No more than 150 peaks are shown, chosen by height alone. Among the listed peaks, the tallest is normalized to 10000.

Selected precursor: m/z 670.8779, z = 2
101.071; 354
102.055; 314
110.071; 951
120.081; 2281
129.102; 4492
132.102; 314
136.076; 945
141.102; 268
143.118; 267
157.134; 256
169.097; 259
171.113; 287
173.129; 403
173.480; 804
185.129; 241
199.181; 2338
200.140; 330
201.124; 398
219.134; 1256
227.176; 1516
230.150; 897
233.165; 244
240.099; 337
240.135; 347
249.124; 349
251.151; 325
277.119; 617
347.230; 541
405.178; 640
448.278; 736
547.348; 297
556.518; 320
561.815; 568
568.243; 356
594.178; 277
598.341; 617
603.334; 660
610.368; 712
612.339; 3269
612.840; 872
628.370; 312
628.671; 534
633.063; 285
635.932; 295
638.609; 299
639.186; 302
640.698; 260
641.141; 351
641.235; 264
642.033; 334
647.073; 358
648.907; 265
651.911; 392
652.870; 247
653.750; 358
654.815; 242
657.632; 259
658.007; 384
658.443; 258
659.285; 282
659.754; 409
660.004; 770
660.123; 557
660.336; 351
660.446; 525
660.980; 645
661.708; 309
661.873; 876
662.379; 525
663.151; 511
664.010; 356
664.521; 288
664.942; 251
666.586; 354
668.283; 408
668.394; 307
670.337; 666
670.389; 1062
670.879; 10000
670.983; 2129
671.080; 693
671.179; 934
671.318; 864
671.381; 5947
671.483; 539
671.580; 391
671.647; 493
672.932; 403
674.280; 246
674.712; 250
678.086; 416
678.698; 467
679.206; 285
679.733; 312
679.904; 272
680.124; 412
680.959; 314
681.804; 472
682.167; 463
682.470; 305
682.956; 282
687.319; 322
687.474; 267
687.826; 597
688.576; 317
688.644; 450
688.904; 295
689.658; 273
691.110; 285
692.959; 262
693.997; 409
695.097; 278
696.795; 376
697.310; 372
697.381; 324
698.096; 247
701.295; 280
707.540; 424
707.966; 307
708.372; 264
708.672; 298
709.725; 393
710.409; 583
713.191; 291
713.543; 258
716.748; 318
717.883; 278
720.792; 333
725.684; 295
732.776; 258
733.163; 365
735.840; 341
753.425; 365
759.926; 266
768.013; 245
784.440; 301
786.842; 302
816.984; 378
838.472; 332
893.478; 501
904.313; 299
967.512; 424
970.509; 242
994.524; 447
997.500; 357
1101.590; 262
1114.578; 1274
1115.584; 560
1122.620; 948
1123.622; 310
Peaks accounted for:
ion	m/z
y2 +TV	219.134
y3 +K	347.230
y4 +T	448.278
y5 +V	547.348
y6 +Y	710.409
y7 +Q	838.472
y8 +E	967.512
y9 +F	1114.578
b2 +LL	227.176
b7	893.478
b8 +T	994.524
b9 +K	1122.620
b9(2+)	561.815
b10(2+) +T	612.339
y2-18	201.124
b10-18(2+)	603.334
a2	199.181
parent-18(2+)	661.873
parent(2+)	670.879
internal FEQ	405.178
internal FEQY	568.243
imm. Q	101.071
imm. E	102.055
imm. F	120.081
imm. Y	136.076
b10(2+) isotope	612.840
parent-18(2+) isotope	662.379
y9 isotope	1115.584
b9 isotope	1123.622
Proposed peptide: LLFEQYVTKTV - almost certain, 99%
Chemical formula: C64H101N13O18; Precursor mass error: +1.9 ppm; Intensity explained: 37%; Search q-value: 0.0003; Observed mass: 1339.741 Da

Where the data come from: Sample: Homo sapiens. Sample details: run type: fraction series; strain: SK-N-MC expressing HLA-A*02:01; material: cells; health: Ewing sarcoma; treatment: interferon gamma; dose: 100 IU/mL; time: 24 h; extract: HLA class I peptides (bb7.2 immunoprecipitation); fraction: 9. The peptides under study were measured in the absence of a protease digestion step. Mass spectrometer: Orbitrap Fusion. Fragmentation method: HCD.